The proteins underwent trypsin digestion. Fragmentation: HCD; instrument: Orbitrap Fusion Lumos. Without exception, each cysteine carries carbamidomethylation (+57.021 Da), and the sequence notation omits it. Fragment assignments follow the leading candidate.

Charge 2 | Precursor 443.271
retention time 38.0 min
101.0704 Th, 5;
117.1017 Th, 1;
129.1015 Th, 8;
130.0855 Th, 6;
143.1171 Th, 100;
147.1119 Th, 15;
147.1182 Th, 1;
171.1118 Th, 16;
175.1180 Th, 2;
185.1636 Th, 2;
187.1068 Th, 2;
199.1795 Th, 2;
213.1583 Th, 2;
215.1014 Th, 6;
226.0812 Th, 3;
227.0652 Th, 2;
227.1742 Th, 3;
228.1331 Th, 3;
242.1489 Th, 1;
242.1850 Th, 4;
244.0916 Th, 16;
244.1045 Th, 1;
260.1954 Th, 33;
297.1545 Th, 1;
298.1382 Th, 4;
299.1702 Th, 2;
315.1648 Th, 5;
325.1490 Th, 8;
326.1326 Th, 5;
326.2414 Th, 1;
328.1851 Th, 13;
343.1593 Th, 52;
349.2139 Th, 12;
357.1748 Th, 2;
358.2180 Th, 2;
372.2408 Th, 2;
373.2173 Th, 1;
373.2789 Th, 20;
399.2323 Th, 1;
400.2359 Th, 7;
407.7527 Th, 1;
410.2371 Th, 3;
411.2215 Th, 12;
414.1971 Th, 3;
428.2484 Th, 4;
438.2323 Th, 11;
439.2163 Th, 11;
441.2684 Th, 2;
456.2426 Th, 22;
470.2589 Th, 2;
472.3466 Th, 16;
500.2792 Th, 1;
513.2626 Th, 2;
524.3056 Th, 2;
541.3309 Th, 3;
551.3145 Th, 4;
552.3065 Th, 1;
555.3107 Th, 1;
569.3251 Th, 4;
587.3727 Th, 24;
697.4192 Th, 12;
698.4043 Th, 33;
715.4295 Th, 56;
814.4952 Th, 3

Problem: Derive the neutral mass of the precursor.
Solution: Multiplying (m/z − 1.00728) by 2 gives a neutral mass of 884.527 Da.

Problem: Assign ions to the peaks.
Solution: {"y1 +K": 147.1119, "y2 +L": 260.1954, "y3 +I": 373.2789, "y4 +V": 472.3466, "y5 +D": 587.3727, "y6 +Q": 715.4295, "y6^2+": 358.2180, "y7 +V": 814.4952, "y7^2+": 407.7527, "b2 +AV": 171.1118, "b3 +Q": 299.1702, "b4 +D": 414.1971, "b5 +V": 513.2626, "y1-H2O": 129.1015, "y1-NH3": 130.0855, "y2-H2O": 242.1850, "y6-H2O": 697.4192, "y6-NH3": 698.4043, "y6-H2O^2+": 349.2139, "a2": 143.1171, "internal-VI-CO": 185.1636, "internal-DV-CO": 187.1068, "internal-IL-CO": 199.1795, "internal-VI": 213.1583, "internal-DV": 215.1014, "internal-IL": 227.1742, "internal-VQ": 228.1331, "internal-QD": 244.0916, "internal-VIL": 326.2414, "internal-DVI": 328.1851, "internal-VQD": 343.1593, "internal-DVIL": 441.2684, "internal-QDVI": 456.2426, "Imm-Q": 101.0704}

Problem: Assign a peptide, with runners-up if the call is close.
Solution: AVQDVILK
Match confidence: confident